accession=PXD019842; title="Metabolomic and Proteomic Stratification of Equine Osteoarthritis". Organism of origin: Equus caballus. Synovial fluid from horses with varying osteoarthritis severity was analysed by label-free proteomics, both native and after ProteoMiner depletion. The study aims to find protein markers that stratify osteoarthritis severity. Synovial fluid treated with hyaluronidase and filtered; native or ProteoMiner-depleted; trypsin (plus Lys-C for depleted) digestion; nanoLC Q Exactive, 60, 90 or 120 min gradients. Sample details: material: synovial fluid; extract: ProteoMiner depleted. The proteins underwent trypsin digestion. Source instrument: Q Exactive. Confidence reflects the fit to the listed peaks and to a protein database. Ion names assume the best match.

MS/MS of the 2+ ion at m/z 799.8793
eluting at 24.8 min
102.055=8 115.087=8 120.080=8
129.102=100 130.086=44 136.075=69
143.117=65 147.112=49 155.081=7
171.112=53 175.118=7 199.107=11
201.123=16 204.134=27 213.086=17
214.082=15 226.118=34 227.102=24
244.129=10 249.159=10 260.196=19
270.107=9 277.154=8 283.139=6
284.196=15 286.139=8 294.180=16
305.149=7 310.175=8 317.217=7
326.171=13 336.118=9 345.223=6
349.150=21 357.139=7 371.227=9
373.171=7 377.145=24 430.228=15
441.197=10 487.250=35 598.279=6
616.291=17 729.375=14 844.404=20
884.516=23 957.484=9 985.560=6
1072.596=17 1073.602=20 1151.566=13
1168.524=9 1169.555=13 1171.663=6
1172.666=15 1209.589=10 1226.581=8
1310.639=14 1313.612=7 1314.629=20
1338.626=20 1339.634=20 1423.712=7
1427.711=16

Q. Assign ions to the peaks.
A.
147.112 → y1+
204.134 → y2+
430.228 → y4+
487.250 → y5+
616.291 → y6+
729.375 → y7+
844.404 → y8+
957.484 → y9+
1226.581 → y12+
1313.612 → y13+
286.139 → b3+
373.171 → b4+
129.102 → y1-H2O+
130.086 → y1-NH3+
598.279 → y6-H2O+
270.107 → GPD internal
326.171 → PDI internal
357.139 → SGPD internal
441.197 → PDID internal
102.055 → immonium E

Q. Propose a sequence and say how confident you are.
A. GDISGPDIDIEGPEGK
Conf.: near certain, 98%
Alternatives: none found

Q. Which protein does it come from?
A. AHNAK nucleoprotein (AHNAK, A0A3Q2HJF2), residues 2416 to 2431.

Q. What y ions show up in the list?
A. y1, y2, y4, y5, y6, y7, y8, y9, y12 and y13.